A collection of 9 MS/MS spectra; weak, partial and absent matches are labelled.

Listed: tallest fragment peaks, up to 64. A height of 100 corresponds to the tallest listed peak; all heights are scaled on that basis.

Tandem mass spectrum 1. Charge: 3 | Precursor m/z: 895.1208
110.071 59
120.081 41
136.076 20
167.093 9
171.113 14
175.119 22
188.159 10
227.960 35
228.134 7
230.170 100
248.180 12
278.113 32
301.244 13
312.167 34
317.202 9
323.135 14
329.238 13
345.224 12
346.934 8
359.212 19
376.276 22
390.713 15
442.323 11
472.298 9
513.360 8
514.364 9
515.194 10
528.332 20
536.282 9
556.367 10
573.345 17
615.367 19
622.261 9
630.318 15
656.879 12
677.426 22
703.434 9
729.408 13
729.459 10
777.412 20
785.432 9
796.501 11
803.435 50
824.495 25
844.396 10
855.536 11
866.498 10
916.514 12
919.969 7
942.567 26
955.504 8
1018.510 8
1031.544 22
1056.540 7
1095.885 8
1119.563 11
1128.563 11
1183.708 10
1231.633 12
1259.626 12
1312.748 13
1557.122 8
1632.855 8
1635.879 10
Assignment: unassigned

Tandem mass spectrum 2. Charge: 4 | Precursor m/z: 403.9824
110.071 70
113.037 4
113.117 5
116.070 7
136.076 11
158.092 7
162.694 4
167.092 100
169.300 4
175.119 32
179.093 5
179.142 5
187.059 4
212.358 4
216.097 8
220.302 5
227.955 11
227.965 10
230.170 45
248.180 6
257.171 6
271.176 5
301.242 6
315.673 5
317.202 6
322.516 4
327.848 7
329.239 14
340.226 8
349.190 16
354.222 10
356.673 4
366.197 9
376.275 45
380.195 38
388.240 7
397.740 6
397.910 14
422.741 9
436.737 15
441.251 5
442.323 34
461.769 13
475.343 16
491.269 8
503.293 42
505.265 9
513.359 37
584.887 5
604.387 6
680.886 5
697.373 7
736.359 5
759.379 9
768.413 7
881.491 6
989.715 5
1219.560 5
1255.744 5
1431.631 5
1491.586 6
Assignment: (tmt)-DREEIHEVK(tmt) (fairly confident)
Mods: a TMT 6/10/11-plex tag on the N-terminus and a TMT 6/10/11-plex tag on K9 | Precursor mass error: +1.2 ppm | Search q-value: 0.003 | Stretches of unproven order: D1-E3
Explained peaks:
110.071 70 "Imm-H"
113.037 4 "?"
113.117 5 "?"
116.070 7 "?"
136.076 11 "?"
158.092 7 "?"
162.694 4 "?"
167.092 100 "?"
169.300 4 "?"
175.119 32 "?"
179.093 5 "?"
179.142 5 "?"
187.059 4 "?"
212.358 4 "?"
216.097 8 "?"
220.302 5 "?"
227.955 11 "?"
227.965 10 "?"
230.170 45 "intact tag"
248.180 6 "?"
257.171 6 "?"
271.176 5 "?"
301.242 6 "?"
315.673 5 "b3^2+"
317.202 6 "a1"
322.516 4 "?"
327.848 7 "?"
329.239 14 "?"
340.226 8 "?"
349.190 16 "?"
354.222 10 "?"
356.673 4 "?"
366.197 9 "?"
376.275 45 "y1"
380.195 38 "b4^2+"
388.240 7 "?"
397.740 6 "?"
397.910 14 "?"
422.741 9 "?"
436.737 15 "b5^2+"
441.251 5 "?"
442.323 34 "?"
461.769 13 "?"
475.343 16 "y2"
491.269 8 "?"
503.293 42 "?"
505.265 9 "b6^2+"
513.359 37 "?"
584.887 5 "?"
604.387 6 "y3"
680.886 5 "?"
697.373 7 "?"
736.359 5 "?"
759.379 9 "b4"
768.413 7 "?"
881.491 6 "?"
989.715 5 "?"
1219.560 5 "?"
1255.744 5 "?"
1431.631 5 "?"
1491.586 6 "?"

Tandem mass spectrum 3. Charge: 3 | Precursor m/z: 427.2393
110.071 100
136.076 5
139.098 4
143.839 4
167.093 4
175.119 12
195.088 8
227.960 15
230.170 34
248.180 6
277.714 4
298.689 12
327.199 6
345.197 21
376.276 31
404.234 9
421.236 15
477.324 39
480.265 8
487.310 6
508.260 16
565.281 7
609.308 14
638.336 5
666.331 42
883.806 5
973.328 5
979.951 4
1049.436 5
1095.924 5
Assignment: (tmt)-DYTGHTK(tmt) (fairly confident)
Mods: a TMT 6/10/11-plex tag on the N-terminus and a TMT 6/10/11-plex tag on K7 | Precursor mass error: -1.0 ppm | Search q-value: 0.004 | Stretches of unproven order: none
Explained peaks:
110.071 100 "Imm-H"
136.076 5 "Imm-Y"
139.098 4 "?"
143.839 4 "?"
167.093 4 "internal-GH-CO"
175.119 12 "?"
195.088 8 "internal-GH"
227.960 15 "?"
230.170 34 "intact tag"
248.180 6 "?"
277.714 4 "?"
298.689 12 "y3-H2O^2+"
327.199 6 "y4-H2O^2+"
345.197 21 "b1"
376.276 31 "y1"
404.234 9 "?"
421.236 15 "parent-H2O^3+"
477.324 39 "y2"
480.265 8 "a2"
487.310 6 "?"
508.260 16 "b2"
565.281 7 "?"
609.308 14 "b3"
638.336 5 "a4"
666.331 42 "b4"
883.806 5 "?"
973.328 5 "?"
979.951 4 "?"
1049.436 5 "?"
1095.924 5 "?"

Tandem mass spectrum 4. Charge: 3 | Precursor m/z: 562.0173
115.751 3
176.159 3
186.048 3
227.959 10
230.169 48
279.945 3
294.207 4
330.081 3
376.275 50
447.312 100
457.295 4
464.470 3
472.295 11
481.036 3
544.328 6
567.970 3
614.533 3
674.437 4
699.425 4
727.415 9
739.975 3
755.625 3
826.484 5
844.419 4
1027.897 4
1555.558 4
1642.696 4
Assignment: (tmt)-LEPGTVLAGGIAK(tmt) (fairly confident)
Mods: a TMT 6/10/11-plex tag on the N-terminus and a TMT 6/10/11-plex tag on K13 | Precursor mass error: -2.1 ppm | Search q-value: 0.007 | Stretches of unproven order: L1-E2, P3-T5, L7-A8, G9-I11
Explained peaks:
115.751 3 "?"
176.159 3 "?"
186.048 3 "?"
227.959 10 "?"
230.169 48 "intact tag"
279.945 3 "?"
294.207 4 "?"
330.081 3 "?"
376.275 50 "y1"
447.312 100 "y2"
457.295 4 "?"
464.470 3 "?"
472.295 11 "b2"
481.036 3 "?"
544.328 6 "?"
567.970 3 "?"
614.533 3 "?"
674.437 4 "y5"
699.425 4 "a5"
727.415 9 "b5"
739.975 3 "?"
755.625 3 "?"
826.484 5 "b6"
844.419 4 "?"
1027.897 4 "?"
1555.558 4 "?"
1642.696 4 "?"

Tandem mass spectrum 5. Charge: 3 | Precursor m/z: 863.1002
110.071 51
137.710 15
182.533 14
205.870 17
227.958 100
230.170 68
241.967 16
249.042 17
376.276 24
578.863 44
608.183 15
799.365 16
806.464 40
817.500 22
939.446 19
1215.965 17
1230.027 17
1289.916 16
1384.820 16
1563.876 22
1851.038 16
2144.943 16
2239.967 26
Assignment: not identified

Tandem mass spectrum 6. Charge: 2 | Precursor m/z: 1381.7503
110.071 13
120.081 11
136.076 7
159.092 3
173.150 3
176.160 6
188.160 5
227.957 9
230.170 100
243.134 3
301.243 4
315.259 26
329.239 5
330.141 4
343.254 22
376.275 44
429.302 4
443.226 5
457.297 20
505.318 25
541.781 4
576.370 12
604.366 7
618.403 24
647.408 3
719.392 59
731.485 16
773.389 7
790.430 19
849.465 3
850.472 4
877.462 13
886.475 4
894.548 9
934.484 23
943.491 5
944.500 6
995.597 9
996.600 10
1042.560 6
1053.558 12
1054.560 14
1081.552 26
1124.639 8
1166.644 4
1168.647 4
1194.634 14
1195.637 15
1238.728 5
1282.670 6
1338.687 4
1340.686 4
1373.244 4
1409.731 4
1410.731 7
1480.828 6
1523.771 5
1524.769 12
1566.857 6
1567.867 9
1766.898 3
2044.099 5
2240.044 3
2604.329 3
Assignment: unknown

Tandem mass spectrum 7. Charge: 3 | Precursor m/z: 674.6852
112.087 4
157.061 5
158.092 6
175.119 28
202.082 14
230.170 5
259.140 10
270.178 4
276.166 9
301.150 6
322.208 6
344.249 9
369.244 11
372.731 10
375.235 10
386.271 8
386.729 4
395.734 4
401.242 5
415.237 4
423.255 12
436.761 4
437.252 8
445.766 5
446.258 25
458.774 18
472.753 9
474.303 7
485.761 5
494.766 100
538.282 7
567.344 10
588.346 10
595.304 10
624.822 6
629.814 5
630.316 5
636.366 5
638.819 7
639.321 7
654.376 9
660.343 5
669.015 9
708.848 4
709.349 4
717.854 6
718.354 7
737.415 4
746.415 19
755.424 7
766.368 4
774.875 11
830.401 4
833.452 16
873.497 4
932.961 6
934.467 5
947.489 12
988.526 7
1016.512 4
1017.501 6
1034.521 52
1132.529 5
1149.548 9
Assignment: (tmt)-RPTSTTNSNSASNVVTR as its M+1 isotope (fairly confident)
Mods: a TMT 6/10/11-plex tag on the N-terminus | Stretches of unproven order: P2-T5, A11-S12
Explained peaks:
112.087 4 "Imm-R-NH3"
157.061 5 "?"
158.092 6 "y1-NH3"
175.119 28 "y1"
202.082 14 "?"
230.170 5 "intact tag"
259.140 10 "y2-NH3"
270.178 4 "?"
276.166 9 "y2"
301.150 6 "internal-SNV"
322.208 6 "?"
344.249 9 "?"
369.244 11 "?"
372.731 10 "?"
375.235 10 "y3"
386.271 8 "b1"
386.729 4 "b5^2+"
395.734 4 "?"
401.242 5 "?"
415.237 4 "?"
423.255 12 "?"
436.761 4 "?"
437.252 8 "b6^2+"
445.766 5 "?"
446.258 25 "?"
458.774 18 "?"
472.753 9 "?"
474.303 7 "y4"
485.761 5 "b7-NH3^2+"
494.766 100 "?"
538.282 7 "?"
567.344 10 "b3-NH3"
588.346 10 "y5"
595.304 10 "?"
624.822 6 "?"
629.814 5 "b10-NH3^2+"
630.316 5 "b10-NH3^2+ isotope"
636.366 5 "?"
638.819 7 "?"
639.321 7 "?"
654.376 9 "b4-NH3"
660.343 5 "?"
669.015 9 "?"
708.848 4 "b12-NH3^2+"
709.349 4 "b12-NH3^2+ isotope"
717.854 6 "?"
718.354 7 "?"
737.415 4 "?"
746.415 19 "y7"
755.424 7 "b5-NH3"
766.368 4 "?"
774.875 11 "?"
830.401 4 "?"
833.452 16 "y8"
873.497 4 "b6"
932.961 6 "?"
934.467 5 "?"
947.489 12 "y9"
988.526 7 "?"
1016.512 4 "y10-H2O"
1017.501 6 "y10-NH3"
1034.521 52 "y10"
1132.529 5 "?"
1149.548 9 "?"

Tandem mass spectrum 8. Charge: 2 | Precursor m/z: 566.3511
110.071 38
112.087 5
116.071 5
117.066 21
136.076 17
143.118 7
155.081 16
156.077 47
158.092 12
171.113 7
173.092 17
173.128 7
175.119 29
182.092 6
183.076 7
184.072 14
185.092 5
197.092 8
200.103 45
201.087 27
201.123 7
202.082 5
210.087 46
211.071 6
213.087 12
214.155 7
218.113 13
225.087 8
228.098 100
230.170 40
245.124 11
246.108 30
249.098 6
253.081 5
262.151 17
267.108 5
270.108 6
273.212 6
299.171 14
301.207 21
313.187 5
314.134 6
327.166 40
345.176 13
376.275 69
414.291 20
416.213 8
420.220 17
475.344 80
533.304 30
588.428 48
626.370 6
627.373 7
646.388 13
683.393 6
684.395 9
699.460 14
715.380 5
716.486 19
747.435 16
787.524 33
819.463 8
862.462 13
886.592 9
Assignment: no confident match

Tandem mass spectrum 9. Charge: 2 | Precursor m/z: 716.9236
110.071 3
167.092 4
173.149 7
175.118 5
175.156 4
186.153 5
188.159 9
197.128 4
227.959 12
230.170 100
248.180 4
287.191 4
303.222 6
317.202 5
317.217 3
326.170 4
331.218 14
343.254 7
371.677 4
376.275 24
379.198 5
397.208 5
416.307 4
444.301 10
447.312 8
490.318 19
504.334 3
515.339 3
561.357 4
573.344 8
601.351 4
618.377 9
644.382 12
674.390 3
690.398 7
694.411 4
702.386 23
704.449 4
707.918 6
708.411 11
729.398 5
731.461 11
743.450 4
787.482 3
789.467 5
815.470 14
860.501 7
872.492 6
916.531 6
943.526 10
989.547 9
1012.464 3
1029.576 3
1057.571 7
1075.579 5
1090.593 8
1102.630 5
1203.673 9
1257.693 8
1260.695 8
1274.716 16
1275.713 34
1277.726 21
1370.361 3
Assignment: (tmt)-TIEELQNK(tmt) (fairly confident)
Mods: a TMT 6/10/11-plex tag on the N-terminus and a TMT 6/10/11-plex tag on K8 | Precursor mass error: -0.9 ppm | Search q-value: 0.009 | Stretches of unproven order: none
Explained peaks:
110.071 3 "?"
167.092 4 "?"
173.149 7 "?"
175.118 5 "?"
175.156 4 "?"
186.153 5 "?"
188.159 9 "?"
197.128 4 "?"
227.959 12 "?"
230.170 100 "intact tag"
248.180 4 "?"
287.191 4 "?"
303.222 6 "a1"
317.202 5 "?"
317.217 3 "?"
326.170 4 "?"
331.218 14 "b1"
343.254 7 "?"
371.677 4 "?"
376.275 24 "y1"
379.198 5 "?"
397.208 5 "?"
416.307 4 "a2"
444.301 10 "b2"
447.312 8 "?"
490.318 19 "y2"
504.334 3 "?"
515.339 3 "?"
561.357 4 "?"
573.344 8 "b3"
601.351 4 "y3-NH3"
618.377 9 "y3"
644.382 12 "?"
674.390 3 "a4"
690.398 7 "?"
694.411 4 "?"
702.386 23 "b4"
704.449 4 "?"
707.918 6 "parent-H2O^2+"
708.411 11 "parent-NH3^2+"
729.398 5 "?"
731.461 11 "y4"
743.450 4 "?"
787.482 3 "?"
789.467 5 "?"
815.470 14 "b5"
860.501 7 "y5"
872.492 6 "?"
916.531 6 "?"
943.526 10 "b6"
989.547 9 "y6"
1012.464 3 "?"
1029.576 3 "a7"
1057.571 7 "b7"
1075.579 5 "?"
1090.593 8 "?"
1102.630 5 "y7"
1203.673 9 "?"
1257.693 8 "?"
1260.695 8 "?"
1274.716 16 "?"
1275.713 34 "?"
1277.726 21 "?"
1370.361 3 "?"

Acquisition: Sampled organism(s): Drosophila melanogaster. Recorded for this sample: material: embryos; time: 18-24 h after egg laying; extract: anti-HA immunoprecipitation; mixed conditions: BRWD3-HA IP and Oregon-R control IP, 3 replicates each. enzyme=trypsin. The spectra come from Orbitrap Fusion, and fragmentation was by HCD.